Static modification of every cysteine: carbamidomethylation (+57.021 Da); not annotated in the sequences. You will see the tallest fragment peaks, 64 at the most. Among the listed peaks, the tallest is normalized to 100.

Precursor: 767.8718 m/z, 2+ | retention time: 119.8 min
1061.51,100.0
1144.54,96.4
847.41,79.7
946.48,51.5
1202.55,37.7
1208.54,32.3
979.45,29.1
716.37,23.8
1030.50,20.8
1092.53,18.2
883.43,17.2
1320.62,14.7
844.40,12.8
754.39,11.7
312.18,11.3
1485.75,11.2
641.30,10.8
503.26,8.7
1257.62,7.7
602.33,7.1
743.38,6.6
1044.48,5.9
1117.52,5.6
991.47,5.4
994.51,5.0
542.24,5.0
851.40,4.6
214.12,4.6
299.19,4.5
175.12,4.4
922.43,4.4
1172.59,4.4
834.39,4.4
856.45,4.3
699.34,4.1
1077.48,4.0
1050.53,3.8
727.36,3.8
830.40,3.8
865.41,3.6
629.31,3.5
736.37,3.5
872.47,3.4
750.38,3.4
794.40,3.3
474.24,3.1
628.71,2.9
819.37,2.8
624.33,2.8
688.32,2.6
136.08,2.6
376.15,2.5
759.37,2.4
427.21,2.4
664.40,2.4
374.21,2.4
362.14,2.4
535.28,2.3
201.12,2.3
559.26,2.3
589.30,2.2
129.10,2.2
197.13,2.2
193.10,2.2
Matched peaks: 175.12: y1; 214.12: b3; 362.14: M(+15.99)DV internal; 374.21: y3; 376.15: IM(+15.99)D internal; 474.24: b5; 503.26: y4; 602.33: y5; 624.33: b7-CH4SO; 699.34: y6-NH3; 716.37: y6; 759.37: p-NH3^2; 819.37: b8; 847.41: y7; 946.48: y8; 1044.48: y9-NH3; 1061.51: y9; 1144.54: y10-CH4SO; 1208.54: y10; 1257.62: y11-CH4SO
Peptide candidates:
1. GGVIM(+15.99)DVMNVEQAR [99%]
Modifications: oxidation on M5 | Chemical formula: C62H107N19O22S2 | Monoisotopic mass: 1533.7279 Da | Error: +0.7 ppm | Bonds covered: 10 of 13 | Organism: Toxoplasma gondii

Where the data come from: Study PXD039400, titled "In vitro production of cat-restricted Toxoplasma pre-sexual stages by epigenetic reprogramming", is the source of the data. Species in the dataset: Homo sapiens and Toxoplasma gondii RH. The sample: strain: RH AP2XII-1 mAID / AP2XI-2 mAID; material: infected human foreskin fibroblast cells; genotype: AP2XII-1 and AP2XI-2 conditional double knockdown (auxin-inducible degron); treatment: indole-3-acetic acid (AP2 depletion); time: 48 h; medium: DMEM with 10% fetal bovine serum. The peptides result from digestion with trypsin. Instrument of acquisition: Q Exactive HF.